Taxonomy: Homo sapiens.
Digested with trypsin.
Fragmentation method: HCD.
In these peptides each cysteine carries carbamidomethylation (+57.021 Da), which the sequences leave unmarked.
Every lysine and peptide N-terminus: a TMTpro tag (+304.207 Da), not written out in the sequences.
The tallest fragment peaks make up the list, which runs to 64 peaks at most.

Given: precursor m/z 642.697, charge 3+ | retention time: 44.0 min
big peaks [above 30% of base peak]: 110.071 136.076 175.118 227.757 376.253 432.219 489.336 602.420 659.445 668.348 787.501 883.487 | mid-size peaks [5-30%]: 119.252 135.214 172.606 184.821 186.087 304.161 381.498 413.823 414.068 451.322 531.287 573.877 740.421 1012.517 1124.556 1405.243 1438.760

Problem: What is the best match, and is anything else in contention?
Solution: {"AILGQQETLHVQER": 0.99}

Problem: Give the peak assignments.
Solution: immonium H (110.071), y1+ (175.118), int GQ (186.087), y2+ (304.161), b1+ (376.253), y3+ (432.219), b2+ (489.336), y4+ (531.287), b3+ (602.420), b4+ (659.445), y5+ (668.348), b5+ (787.501)